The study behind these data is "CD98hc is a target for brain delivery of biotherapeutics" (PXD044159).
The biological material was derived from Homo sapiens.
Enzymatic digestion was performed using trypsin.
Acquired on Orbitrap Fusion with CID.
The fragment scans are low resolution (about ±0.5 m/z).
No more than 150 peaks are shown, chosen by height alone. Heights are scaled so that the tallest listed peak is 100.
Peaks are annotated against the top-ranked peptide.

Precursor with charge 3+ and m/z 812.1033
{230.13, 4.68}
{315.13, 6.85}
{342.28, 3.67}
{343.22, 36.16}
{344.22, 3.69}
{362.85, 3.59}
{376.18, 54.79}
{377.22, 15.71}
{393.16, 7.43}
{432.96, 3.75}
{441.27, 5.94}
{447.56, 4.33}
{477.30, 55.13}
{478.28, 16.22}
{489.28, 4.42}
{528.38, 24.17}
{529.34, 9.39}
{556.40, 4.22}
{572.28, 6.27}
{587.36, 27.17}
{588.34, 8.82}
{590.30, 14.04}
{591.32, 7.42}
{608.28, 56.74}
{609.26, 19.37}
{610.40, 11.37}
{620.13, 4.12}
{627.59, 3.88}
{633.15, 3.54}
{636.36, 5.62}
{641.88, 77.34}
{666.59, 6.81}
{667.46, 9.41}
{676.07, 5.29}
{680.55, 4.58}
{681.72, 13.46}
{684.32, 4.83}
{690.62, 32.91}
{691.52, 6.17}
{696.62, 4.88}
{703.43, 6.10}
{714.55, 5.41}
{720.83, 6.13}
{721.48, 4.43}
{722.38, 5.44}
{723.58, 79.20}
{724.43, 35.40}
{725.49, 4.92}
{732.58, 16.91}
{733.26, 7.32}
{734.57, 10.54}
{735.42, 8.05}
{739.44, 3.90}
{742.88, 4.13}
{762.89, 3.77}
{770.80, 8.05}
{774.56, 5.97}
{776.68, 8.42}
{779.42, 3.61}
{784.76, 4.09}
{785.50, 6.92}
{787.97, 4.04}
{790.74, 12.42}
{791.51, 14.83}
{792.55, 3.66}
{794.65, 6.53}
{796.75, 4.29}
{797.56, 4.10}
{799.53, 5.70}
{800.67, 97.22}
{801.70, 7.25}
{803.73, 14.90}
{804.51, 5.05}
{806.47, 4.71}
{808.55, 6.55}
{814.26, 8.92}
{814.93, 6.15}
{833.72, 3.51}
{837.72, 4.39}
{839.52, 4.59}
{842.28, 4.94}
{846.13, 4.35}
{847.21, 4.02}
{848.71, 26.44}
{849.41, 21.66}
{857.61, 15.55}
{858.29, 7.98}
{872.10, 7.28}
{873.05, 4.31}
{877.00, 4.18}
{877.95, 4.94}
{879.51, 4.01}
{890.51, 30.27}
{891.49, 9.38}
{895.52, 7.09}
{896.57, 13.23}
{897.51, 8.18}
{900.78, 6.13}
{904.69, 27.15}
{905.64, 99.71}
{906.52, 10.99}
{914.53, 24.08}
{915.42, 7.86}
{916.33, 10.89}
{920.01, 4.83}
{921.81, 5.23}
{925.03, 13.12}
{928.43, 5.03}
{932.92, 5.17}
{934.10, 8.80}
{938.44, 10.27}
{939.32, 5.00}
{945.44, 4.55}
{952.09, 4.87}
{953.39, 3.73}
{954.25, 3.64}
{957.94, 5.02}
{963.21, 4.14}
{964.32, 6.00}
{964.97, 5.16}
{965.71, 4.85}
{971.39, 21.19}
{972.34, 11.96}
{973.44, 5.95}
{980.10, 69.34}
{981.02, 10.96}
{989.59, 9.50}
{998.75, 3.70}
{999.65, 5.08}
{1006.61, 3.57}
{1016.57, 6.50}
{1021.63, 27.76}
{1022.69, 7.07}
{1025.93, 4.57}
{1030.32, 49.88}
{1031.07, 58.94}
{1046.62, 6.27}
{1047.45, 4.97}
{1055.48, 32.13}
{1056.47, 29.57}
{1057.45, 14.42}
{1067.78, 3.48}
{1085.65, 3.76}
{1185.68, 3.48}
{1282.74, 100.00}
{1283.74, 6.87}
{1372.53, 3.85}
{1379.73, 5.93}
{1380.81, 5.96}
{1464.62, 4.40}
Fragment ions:
* 376.18 = y1
* 477.30 = y2
* 608.28 = y3
* 721.48 = y4
* 808.55 = y5
* 971.39 = y6
* 1185.68 = y8
* 1282.74 = y9
* 641.88 = y9²⁺
* 1379.73 = y10
* 690.62 = y10²⁺
* 770.80 = y11²⁺
* 1046.62 = y16²⁺
* 343.22 = b1
* 587.36 = b3
* 684.32 = b4
* 895.52 = b6
* 1055.48 = b7
* 528.38 = b7²⁺
* 732.58 = b11²⁺
* 814.26 = b12²⁺
* 857.61 = b13²⁺
* 1030.32 = b16²⁺
* 590.30 = y3-H2O
* 703.43 = y4-H2O
* 791.51 = y5-NH3
* 723.58 = b11-H2O²⁺
* 377.22 = y1 isotope
* 478.28 = y2 isotope
* 588.34 = b3 isotope
* 609.26 = y3 isotope
* 792.55 = y5-NH3 isotope
* 972.34 = y6 isotope
* 1283.74 = y9 isotope
* 1380.81 = y10 isotope
Candidates, best first:
1. [TMT6plex]-LPM[Oxidation]PPNC[Carbamidomethyl]PPTLYSLMTK[TMT6plex]	confident, 99%
Source protein: Focal adhesion kinase 1 (PTK2, Q05397); Protein's organism: Homo sapiens; Observed mass: 2433.288 Da